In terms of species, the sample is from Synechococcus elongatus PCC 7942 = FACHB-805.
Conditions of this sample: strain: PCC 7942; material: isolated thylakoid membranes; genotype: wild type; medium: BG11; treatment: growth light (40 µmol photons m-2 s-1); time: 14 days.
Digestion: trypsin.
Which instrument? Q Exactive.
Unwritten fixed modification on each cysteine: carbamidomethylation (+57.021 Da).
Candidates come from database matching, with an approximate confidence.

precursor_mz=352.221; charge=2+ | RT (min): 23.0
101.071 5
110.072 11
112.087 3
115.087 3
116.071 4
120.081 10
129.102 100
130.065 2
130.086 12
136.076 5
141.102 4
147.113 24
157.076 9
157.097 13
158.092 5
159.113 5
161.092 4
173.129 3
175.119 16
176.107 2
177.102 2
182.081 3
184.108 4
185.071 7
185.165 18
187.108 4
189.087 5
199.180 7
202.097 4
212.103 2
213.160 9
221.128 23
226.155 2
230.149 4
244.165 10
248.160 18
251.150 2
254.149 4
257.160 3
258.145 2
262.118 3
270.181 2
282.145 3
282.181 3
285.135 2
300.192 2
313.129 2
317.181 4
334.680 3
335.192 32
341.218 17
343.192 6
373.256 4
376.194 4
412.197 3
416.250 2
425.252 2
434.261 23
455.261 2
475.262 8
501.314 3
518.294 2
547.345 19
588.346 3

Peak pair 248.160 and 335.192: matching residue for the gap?
Spacing 87.032 -> serine (S), residue mass 87.032.

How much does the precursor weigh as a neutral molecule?
Result 702.427 Da; calc: (m/z − 1.00728) × 2.

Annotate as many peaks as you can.
y1 +K = 147.113; y2 +T = 248.160; y3 +S = 335.192; y4 +V = 434.261; y5 +I = 547.345; b2 +GV = 157.097; b3 +I = 270.181; y1-NH3 = 130.086; y2-H2O = 230.149; y3-H2O = 317.181; y4-H2O = 416.250; a2 = 129.102; internal VS-CO = 159.113; internal ST-CO = 161.092; internal VI-CO = 185.165; internal VS = 187.108; internal ST = 189.087; internal VI = 213.160; internal IVS-H2O = 282.181; internal IVS = 300.192

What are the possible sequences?
GVIVSTK
Est. probability: 0.98

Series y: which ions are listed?
y1, y2, y3, y4 and y5.